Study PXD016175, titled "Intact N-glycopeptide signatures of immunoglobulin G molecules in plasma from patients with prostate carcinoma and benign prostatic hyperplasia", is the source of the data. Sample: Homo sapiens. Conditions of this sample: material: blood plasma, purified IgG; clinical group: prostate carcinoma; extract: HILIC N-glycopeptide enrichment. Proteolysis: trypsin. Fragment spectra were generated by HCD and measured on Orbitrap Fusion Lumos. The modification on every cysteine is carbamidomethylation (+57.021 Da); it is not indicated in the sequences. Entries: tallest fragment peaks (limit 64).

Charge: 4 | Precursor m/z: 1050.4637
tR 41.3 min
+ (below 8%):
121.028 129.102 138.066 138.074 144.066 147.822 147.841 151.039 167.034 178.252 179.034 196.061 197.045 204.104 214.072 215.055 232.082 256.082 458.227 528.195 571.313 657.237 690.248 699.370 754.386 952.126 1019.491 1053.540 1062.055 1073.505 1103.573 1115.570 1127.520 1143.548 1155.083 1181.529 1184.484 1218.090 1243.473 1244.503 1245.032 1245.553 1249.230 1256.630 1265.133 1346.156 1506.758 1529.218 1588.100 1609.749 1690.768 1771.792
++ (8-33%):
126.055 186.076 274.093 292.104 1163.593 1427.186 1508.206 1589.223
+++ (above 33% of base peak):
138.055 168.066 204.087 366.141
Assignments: 129.10 (y1-H2O+); 138.06 (HexNAc fragment oxonium); 144.07 (HexNAc fragment oxonium); 168.07 (HexNAc-2H2O oxonium); 186.08 (HexNAc-H2O oxonium); 204.09 (HexNAc oxonium); 274.09 (NeuAc-H2O oxonium); 292.10 (NeuAc oxonium); 366.14 (HexHexNAc oxonium); 458.23 (b4+); 528.20 (Hex2HexNAc oxonium); 571.31 (b5+); 657.24 (HexHexNAcNeuAc oxonium); 699.37 (b6+); 754.39 (y6+); 1062.06 (Y0++); 1143.55 (b10+); 1163.59 (Y1++); 1256.63 (b11+); 1265.13 (Y2++); 1346.16 (Y3++); 1427.19 (Y4++); 1506.76 (b13+); 1508.21 (Y5++)
Assignment: VDKDLQSLEDILHQVEN(+2075.73)K
Match probability: 0.90
Alternatives: none
Modifications: an N-glycan of composition HexNAc4Hex6NeuAc1 on N17 | Formula: C170H280N30O91 | Calculated monoisotopic mass: 4197.8205 Da | Precursor mass error: +1.2 ppm | Intensity explained: 78% | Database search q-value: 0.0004 | Source protein: Fibrinogen gamma chain (FGG, P02679) | Species: Homo sapiens | Residues the ladder does not order: V1-D4, S7-D10, Q14-K18